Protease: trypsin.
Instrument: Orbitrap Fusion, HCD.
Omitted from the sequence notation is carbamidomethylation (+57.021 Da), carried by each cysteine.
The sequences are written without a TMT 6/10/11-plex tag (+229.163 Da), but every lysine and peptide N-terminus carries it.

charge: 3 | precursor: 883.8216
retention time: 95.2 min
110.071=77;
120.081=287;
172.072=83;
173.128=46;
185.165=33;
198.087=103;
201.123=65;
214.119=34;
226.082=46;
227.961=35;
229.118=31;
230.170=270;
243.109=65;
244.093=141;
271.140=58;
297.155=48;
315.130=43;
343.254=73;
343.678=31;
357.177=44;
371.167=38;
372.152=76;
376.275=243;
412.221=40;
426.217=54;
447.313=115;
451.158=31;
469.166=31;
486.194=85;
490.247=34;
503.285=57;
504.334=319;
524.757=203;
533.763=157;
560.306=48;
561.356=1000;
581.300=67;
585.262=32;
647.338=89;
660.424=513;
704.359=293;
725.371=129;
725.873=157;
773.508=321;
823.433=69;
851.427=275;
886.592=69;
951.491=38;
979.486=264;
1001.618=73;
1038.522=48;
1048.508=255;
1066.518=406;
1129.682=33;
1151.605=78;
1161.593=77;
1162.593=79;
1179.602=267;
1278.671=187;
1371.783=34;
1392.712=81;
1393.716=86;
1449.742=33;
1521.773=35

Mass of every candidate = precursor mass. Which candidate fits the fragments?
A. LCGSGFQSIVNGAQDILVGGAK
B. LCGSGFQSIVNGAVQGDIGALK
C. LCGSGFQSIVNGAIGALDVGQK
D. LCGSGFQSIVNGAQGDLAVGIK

A fits best. Ion matches (b and y): 22 for A, 15 for B, 18 for C and 16 for D.

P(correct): 99%
Peaks accounted for:
376.275	y1
447.313	y2
504.334	y3
561.356	y4
660.424	y5
773.508	y6
886.592	y7
1001.618	y8
1129.682	y9
1371.783	y12
343.254	b1
503.285	b2
560.306	b3
647.338	b4
704.359	b5
851.427	b6
979.486	b7
1066.518	b8
1179.602	b9
1278.671	b10
1392.712	b11
1449.742	b12
1048.508	b8-H2O
1161.593	b9-H2O
823.433	a6
951.491	a7
1038.522	a8
1151.605	a9
172.072	internal-NG
173.128	internal-SI-CO
201.123	internal-SI
214.119	internal-VN
229.118	internal-DI
243.109	internal-NGA
244.093	internal-QD
271.140	internal-VNG
315.130	internal-AQD
357.177	internal-QDI
371.167	internal-NGAQ
372.152	internal-GAQD
120.081	imm(F)
230.170	whole tag
1162.593	b9-H2O+i
1393.716	b11+i